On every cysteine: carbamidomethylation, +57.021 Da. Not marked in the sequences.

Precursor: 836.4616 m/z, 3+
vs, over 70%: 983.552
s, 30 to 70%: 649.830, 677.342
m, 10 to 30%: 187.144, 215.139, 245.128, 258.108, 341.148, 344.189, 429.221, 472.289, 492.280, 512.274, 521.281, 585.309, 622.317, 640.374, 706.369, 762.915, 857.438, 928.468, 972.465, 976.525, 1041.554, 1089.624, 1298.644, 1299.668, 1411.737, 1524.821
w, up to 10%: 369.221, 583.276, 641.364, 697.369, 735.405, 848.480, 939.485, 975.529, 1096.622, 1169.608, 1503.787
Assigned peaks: 512.274 (y5), 983.552 (y9), 492.280 (y9(2+)), 677.342 (b5), 928.468 (b8), 1041.554 (b9), 521.281 (b9(2+)), 1169.608 (b10), 585.309 (b10(2+)), 1298.644 (b11), 649.830 (b11(2+)), 1411.737 (b12), 706.369 (b12(2+)), 1524.821 (b13), 762.915 (b13(2+)), 697.369 (b12-H2O(2+)), 245.128 (int PF), 258.108 (int QE), 472.289 (int PFVK), 622.317 (int PPGLQE)
Proposed sequence: LREFMPPGLQELIPFVKPAPID (0.90)
Modifications: none
Precursor mass error: -1.1 ppm
Explained intensity: 67%
Bonds covered: 8 of 21
Taxon: Cricetulus griseus
Stretches of unproven order: L1-M5, P6-G8, P14-K17, P18-D22

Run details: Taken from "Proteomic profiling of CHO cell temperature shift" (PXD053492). The biological material was derived from Cricetulus griseus. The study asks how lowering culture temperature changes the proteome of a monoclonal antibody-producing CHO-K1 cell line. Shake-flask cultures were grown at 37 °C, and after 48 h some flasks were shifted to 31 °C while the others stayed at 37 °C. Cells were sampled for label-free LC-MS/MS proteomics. The protein sample was treated with trypsin for digestion. Recorded with HCD fragmentation (instrument: Orbitrap Eclipse).